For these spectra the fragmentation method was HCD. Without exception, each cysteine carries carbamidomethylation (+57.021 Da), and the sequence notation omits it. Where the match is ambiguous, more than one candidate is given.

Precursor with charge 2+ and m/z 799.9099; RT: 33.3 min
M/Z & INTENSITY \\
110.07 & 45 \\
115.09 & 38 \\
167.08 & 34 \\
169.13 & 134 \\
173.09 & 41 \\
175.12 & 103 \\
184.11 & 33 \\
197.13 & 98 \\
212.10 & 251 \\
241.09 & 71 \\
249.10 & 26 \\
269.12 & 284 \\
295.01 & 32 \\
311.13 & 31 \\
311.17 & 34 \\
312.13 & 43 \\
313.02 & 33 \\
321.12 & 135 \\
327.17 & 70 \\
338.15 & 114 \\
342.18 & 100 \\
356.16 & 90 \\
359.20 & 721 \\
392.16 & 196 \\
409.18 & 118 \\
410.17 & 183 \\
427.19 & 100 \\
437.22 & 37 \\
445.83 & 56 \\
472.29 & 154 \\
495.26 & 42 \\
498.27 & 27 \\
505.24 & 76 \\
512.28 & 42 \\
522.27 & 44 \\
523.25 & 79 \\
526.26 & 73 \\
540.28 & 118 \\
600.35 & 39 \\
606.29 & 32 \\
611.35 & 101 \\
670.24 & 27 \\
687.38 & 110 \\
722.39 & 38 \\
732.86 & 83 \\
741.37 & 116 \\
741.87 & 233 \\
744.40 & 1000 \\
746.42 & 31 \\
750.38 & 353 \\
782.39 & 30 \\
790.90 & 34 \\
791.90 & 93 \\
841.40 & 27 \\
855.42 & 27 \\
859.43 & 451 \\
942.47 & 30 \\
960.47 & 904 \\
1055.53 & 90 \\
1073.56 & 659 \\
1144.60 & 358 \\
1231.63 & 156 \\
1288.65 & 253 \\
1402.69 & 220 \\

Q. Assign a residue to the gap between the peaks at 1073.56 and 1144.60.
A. The step is 71.04; alanine (A) has residue mass 71.04 and matches it.

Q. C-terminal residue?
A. Arginine, symbol R.

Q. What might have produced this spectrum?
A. VPNGSALTDGSQLPSR (high, 99%)

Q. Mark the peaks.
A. 169.13 = a2; 175.12 = y1; 184.11 = PN-CO internal; 197.13 = b2; 212.10 = PN internal; 269.12 = PNG internal; 311.17 = b3; 342.18 = y3-NH3; 356.16 = PNGS internal; 359.20 = y3; 427.19 = PNGSA internal; 437.22 = b5-H2O; 472.29 = y4; 526.26 = b6; 540.28 = PNGSAL internal; 600.35 = y5; 687.38 = y6; 722.39 = b8-H2O; 741.37 = y15-H2O++; 741.87 = y15-NH3++; 744.40 = y7; 750.38 = y15++; 790.90 = p-H2O++; 855.42 = b9; 859.43 = y8; 942.47 = y9-H2O; 960.47 = y9; 1073.56 = y10; 1144.60 = y11; 1231.63 = y12; 1288.65 = y13; 1402.69 = y14